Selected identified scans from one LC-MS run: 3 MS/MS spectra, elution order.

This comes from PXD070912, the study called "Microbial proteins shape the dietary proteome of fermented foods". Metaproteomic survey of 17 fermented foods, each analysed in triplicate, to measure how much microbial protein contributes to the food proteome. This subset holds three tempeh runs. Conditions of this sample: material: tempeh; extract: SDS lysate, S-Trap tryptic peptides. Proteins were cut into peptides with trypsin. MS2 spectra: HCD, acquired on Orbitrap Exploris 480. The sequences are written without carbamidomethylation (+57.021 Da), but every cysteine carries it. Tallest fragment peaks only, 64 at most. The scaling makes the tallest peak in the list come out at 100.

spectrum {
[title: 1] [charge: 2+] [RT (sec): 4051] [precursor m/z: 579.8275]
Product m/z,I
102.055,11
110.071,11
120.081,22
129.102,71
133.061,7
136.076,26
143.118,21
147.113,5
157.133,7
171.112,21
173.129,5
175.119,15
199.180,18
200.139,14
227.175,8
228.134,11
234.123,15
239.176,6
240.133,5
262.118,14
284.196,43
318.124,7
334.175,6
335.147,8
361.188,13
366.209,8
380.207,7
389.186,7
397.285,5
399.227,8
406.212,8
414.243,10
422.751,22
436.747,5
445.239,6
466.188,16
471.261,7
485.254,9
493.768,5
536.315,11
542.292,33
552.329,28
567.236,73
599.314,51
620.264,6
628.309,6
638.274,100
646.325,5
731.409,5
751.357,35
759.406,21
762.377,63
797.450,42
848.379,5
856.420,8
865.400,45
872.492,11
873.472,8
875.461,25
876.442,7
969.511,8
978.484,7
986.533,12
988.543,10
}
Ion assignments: y1 (147.113), y5 (445.239), y6 (542.292), y7 (599.314), y8 (762.377), y9 (875.461), y10 (988.543), b2 (171.112), b3 (284.196), b4 (397.285), y1-H2O (129.102), a2 (143.118), int(LYG) (334.175), immonium Y (136.076)
Top hit: GILLYGPPGSGK, fairly confident
PTMs: none; Chemical formula: C54H87N13O15; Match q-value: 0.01; Residues the ladder does not order: G1-I2, P8-G11
Likely interfering peptide: KMEKELINLATMCR (3+), giving y1 (175.119), y2 (335.147), b3 (389.186), y3 (466.188), y4 (567.236), y5 (638.274), b5 (646.325), y6 (751.357), b6 (759.406), y7 (865.400), b7 (872.492), y8 (978.484), b8 (986.533)

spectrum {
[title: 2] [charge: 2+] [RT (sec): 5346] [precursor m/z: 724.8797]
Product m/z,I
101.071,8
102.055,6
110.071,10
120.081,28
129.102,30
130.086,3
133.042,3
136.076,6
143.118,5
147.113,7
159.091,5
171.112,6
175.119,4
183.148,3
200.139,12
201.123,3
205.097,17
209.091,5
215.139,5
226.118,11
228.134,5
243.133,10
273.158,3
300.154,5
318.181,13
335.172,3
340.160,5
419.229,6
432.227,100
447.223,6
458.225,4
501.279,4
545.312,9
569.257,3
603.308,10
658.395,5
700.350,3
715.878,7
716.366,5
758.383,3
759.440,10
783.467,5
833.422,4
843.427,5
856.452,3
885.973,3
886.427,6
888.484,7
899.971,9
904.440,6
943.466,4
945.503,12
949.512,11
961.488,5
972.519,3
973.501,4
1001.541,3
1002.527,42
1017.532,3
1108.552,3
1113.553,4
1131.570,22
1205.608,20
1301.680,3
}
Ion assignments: y1 (147.113), y3 (335.172), y4 (432.227), y5 (545.312), y6 (658.395), y7 (759.440), y8 (888.484), y9 (945.503), y10 (1002.527), y11 (1131.570), y13 (1301.680), b2 (205.097), b3 (318.181), b4 (447.223), b9 (904.440), b10 (1017.532), y1-H2O (129.102), y1-NH3 (130.086), y11-H2O (1113.553), b9-H2O (886.427), a4 (419.229), precursor-NH3^2 (716.366), int(GL-CO) (143.118), int(GL) (171.112), int(TL) (215.139), int(LE) (243.133), int(GLE) (300.154), immonium E (102.055), immonium F (120.081)
Top hit: FGLEGGETLIPGMK, fairly confident
PTMs: none; Chemical formula: C65H105N15O20S; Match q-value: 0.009; Residues the ladder does not order: G12-M13

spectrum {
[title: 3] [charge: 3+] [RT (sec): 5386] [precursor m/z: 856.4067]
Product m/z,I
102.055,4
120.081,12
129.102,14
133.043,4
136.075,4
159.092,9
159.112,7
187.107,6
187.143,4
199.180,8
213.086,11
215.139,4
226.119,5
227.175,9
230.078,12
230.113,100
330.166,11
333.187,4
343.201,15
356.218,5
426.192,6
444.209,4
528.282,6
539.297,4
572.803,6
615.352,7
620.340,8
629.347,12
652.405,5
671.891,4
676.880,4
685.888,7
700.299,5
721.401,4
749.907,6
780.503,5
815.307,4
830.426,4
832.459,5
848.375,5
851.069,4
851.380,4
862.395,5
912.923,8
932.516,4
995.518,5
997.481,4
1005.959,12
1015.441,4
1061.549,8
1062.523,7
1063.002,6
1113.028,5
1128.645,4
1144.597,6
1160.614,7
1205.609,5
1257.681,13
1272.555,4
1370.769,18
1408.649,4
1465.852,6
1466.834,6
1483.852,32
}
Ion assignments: y13 (1408.649), y16^2 (862.395), y17^2 (912.923), y18^2 (1005.959), y20^2 (1113.028), b2 (230.078), b4 (444.209), y1-H2O (129.102), immonium E (102.055)
Top hit: DNLTLWTSDITDDAGDEIKETSK, fairly confident
PTMs: none; Chemical formula: C108H171N27O45; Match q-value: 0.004; Residues the ladder does not order: D1-N2, S8-I10, T11-K23